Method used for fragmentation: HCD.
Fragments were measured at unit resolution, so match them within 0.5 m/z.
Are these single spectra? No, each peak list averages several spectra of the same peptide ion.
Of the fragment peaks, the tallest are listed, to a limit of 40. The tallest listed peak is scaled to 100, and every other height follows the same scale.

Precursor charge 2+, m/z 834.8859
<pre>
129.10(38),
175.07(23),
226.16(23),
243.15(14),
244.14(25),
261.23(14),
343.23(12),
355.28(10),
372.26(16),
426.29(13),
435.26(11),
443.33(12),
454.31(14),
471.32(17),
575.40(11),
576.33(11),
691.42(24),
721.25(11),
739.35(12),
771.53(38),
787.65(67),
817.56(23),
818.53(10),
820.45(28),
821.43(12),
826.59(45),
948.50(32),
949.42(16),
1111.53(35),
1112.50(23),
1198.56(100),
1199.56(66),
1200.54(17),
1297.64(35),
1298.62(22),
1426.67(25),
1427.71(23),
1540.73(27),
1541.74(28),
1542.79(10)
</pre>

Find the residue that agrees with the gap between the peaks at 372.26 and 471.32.
The difference is 99.06, which corresponds to valine (V), residue mass 99.07.

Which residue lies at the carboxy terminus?
It is arginine (R).

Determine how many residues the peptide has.
Residues: 13.

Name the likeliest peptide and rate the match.
KNEVSYQEQQMER
Reliability: 0.99

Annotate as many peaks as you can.
y1: 175.07
b2-17: 226.16
b2: 243.15
b3-17: 355.28
b3: 372.26
y3: 435.26
a4: 443.33
b4-17: 454.31
b4: 471.32
y5: 691.42
y6: 820.45
y6 M+1: 821.43
y7: 948.50
y7 M+1: 949.42
y8: 1111.53
y8 M+1: 1112.50
y9: 1198.56
y9 M+1: 1199.56
y10: 1297.64
y10 M+1: 1298.62
y11: 1426.67
y11 M+1: 1427.71
y12: 1540.73
y12 M+1: 1541.74

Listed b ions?
b2, b3 and b4.

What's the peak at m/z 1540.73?
The peak at m/z 1540.73 belongs to y12, i.e. the last 12 residues (NEVSYQEQQMER), charge 1+.

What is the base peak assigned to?
The signal at m/z 1198.56 corresponds to y9, namely the last 9 residues (SYQEQQMER), charge 1+.

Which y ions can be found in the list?
y1, y3, y5, y6, y7, y8, y9, y10, y11 and y12.